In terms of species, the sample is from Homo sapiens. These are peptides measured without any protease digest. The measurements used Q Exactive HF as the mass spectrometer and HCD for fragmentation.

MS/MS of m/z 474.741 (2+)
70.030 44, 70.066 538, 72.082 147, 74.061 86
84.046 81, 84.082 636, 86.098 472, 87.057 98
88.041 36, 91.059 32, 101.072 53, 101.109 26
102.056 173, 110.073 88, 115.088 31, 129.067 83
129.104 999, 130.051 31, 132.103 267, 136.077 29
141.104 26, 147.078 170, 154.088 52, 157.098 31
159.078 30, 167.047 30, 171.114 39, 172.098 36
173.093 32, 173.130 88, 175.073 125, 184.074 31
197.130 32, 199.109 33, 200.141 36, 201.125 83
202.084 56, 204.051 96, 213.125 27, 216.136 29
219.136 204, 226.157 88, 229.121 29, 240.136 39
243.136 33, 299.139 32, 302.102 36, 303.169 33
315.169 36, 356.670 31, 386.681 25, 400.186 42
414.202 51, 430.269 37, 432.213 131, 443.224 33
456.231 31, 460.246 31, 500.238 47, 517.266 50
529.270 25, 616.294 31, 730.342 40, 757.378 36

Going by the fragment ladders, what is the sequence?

The neutral mass of the precursor (m/z 474.741, 2+) is 947.467 Da.

Beginning at water plus a proton (19.018), read the y ions from the C-terminus:
y1 132.103: +113.085 = L/I
y2 219.136: +87.033 = S
y(n) 517.266: +298.130 = a gap of unknown composition
Final y -> MH+: 431.21 = a gap of unknown composition

In the b series, reading runs from the N-terminus and begins at a proton (1.007):
b2 175.073: +174.066 = a gap (could be A + C, or S + S, in either order)
b3 303.169: +128.096 = K
b4 432.213: +129.044 = E
b5 529.270: +97.057 = P
b6 616.294: +87.024 = S
b7 730.342: +114.048 = N
Delta (MH+ - H2O - last b): 200.12 = a gap (could be L/I + S, or T + V, in either order)

From these steps alone: [174.066]KEPSNSL. Read L as L or I.

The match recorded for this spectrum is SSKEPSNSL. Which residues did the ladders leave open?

174.066 = SS (calculated 174.064)
Peptide mass: 947.456 Da (calculated).

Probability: 0.99
Interpreted peaks: imm P at 70.07, imm E-H2O at 84.05, imm K-NH3 at 84.08, imm L/I at 86.10, imm N at 87.06, imm K at 101.11, imm E at 102.06, y1 at 132.10, a2 at 147.08, b2 at 175.07, y2-H2O at 201.13, y2 at 219.14, int(PSN) at 299.14, b3 at 303.17, y3-H2O at 315.17, b7-H2O^2+ at 356.67, b8-H2O^2+ at 400.19, b4-H2O at 414.20, b4 at 432.21, y5-NH3 at 500.24, y5 at 517.27, b5 at 529.27, b6 at 616.29, b7 at 730.34, y7-NH3 at 757.38